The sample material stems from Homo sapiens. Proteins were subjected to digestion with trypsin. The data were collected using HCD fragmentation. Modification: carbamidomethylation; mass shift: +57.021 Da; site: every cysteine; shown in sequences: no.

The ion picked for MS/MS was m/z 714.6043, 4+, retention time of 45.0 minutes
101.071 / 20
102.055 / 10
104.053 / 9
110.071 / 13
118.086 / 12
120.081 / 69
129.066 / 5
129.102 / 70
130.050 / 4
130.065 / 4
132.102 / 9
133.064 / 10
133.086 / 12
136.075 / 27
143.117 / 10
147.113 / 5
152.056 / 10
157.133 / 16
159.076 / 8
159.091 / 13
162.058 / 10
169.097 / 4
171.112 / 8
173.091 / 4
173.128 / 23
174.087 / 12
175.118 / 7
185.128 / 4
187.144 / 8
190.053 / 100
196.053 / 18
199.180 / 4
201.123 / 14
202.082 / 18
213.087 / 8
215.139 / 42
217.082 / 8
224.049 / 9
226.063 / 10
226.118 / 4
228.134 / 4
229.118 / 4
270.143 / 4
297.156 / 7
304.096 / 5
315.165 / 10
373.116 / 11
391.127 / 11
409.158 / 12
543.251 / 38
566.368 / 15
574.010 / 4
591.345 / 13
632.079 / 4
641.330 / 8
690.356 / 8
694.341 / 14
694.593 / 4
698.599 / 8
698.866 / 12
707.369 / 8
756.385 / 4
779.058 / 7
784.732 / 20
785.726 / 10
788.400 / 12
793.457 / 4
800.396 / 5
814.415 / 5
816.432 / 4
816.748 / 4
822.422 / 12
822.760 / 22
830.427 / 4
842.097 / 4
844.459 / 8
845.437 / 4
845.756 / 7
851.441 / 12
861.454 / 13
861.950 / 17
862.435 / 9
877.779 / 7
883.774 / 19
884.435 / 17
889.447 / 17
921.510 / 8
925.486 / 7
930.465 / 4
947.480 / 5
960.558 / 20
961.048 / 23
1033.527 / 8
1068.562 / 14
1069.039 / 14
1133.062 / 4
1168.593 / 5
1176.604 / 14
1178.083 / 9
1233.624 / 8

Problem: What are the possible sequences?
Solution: (ac)-M(ox)NSLSEANTKFMFDLFQQFRKSK [confident]

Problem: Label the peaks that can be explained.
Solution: {"immonium Q": 101.071, "immonium E": 102.055, "immonium M": 104.053, "immonium F": 120.081, "y1-H2O": 129.102, "y1": 147.113, "a1": 162.058, "b1": 190.053, "int(NSL-H2O)": 297.156, "b2": 304.096, "int(NSL)": 315.165, "b3-H2O": 373.116, "b3": 391.127, "y9++": 591.345, "precursor-CH4SO++++": 698.599, "y19+++": 784.732, "y6": 793.457, "y20+++": 822.422, "y20+++ isotope": 822.760, "y21+++": 851.441, "y13++": 861.454, "y13++ isotope": 861.950, "y22+++": 889.447, "y7": 921.510, "y14++": 925.486, "y17++": 1068.562, "y18++": 1133.062, "y19++": 1176.604}

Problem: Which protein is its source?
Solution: Serpin B3 (SERPINB3, P29508), residues 1 to 23 (other genes whose proteins hold it: 1).

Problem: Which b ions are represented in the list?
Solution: b1, b2 and b3.

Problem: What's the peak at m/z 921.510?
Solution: The signal at m/z 921.510 corresponds to y7, namely the last 7 residues (QQFRKSK), charge 1+.